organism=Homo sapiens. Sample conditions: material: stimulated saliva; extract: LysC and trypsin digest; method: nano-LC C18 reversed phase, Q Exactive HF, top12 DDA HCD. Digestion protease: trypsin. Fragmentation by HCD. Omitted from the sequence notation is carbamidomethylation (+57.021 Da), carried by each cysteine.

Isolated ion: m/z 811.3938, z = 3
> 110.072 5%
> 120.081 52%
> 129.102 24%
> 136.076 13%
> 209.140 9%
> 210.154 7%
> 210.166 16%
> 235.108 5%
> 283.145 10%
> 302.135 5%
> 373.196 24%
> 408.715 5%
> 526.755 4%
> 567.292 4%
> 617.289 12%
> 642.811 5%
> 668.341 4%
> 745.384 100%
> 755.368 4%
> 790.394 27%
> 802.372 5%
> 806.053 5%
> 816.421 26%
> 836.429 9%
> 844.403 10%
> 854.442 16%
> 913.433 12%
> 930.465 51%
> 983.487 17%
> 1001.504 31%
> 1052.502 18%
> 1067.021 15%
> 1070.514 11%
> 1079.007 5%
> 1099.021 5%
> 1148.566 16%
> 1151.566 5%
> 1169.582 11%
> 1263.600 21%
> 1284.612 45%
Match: KFYQTSVESVDFANAPEESRK - 0.99
Modifications: none
Elemental formula: C107H162N28O37
Precursor error: -2.5 ppm
Share of listed intensity explained: 82%
Bond coverage: 13 of 20
Measured neutral mass: 2431.160 Da
What each peak is:
  745.384 y6
  120.081 immonium F
  930.465 y8
  1284.612 b11
  1001.504 y9
  816.421 y7
  373.196 y6^2+
  129.102 y1-H2O
  1263.600 y11
  1052.502 b9-H2O
  983.487 b8
  1148.566 y10
  854.442 b7
  136.076 immonium Y
  913.433 y8-NH3
  1070.514 b9
  1169.582 b10
  844.403 b15^2+
  836.429 b7-H2O
  302.135 internal-SVD
  642.811 b11^2+
  408.715 y7^2+
  1079.007 y19^2+
  1151.566 b10-H2O
  567.292 b4
  755.368 b6
  526.755 b9-H2O^2+
  668.341 b5